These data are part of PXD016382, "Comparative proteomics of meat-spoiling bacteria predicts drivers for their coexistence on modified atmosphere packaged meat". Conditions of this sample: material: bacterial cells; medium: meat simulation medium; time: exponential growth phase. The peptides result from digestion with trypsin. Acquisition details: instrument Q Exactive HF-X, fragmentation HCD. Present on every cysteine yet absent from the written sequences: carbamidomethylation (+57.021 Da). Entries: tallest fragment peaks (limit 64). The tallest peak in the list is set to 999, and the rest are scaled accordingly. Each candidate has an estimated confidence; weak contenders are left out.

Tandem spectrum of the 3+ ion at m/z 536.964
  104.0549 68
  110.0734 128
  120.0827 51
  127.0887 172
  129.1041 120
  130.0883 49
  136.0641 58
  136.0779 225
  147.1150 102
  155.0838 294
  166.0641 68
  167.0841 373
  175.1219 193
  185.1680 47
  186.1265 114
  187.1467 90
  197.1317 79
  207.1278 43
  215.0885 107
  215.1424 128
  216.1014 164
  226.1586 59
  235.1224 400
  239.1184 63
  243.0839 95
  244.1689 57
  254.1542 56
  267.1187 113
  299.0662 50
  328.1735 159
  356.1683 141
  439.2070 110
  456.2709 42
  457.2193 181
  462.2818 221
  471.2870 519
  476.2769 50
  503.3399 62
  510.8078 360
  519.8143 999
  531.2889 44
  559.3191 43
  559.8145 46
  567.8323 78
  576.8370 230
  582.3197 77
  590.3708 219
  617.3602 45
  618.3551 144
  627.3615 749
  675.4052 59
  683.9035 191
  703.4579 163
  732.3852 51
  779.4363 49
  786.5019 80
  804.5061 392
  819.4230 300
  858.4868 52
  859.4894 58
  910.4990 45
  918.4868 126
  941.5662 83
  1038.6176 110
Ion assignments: 175.1219 y1, 503.3399 y4, 590.3708 y5, 703.4579 y6, 804.5061 y7, 941.5662 y8, 471.2870 y8 2+, 1038.6176 y9, 519.8143 y9 2+, 576.8370 y10 2+, 627.3615 y11 2+, 683.9035 y12 2+, 456.2709 y12 3+, 243.0839 b2, 356.1683 b3, 457.2193 b4, 786.5019 y7-H2O, 462.2818 y8-H2O 2+, 510.8078 y9-H2O 2+, 567.8323 y10-H2O 2+, 618.3551 y11-H2O 2+, 439.2070 b4-H2O, 215.0885 a2, 328.1735 a3, 531.2889 precursor-NH3 3+, 187.1467 internal IT-CO, 197.1317 internal IT-H2O, 207.1278 internal PH-CO, 215.1424 internal IT, 216.1014 internal TN, 235.1224 internal PH, 239.1184 internal HT, 104.0549 Imm-M, 110.0734 Imm-H
Best match: (-17.03)-QMITNPHTISSIKR
Certainty: 99%
Mods: cyclisation to pyroglutamate on the N-terminus; Formula: C69H117N21O21S; Theoretical neutral mass: 1607.8454 Da; Bond coverage: 10 of 13; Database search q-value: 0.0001; Observed mass: 1607.870 Da; Stretches of unproven order: Q1-M2, S11-K13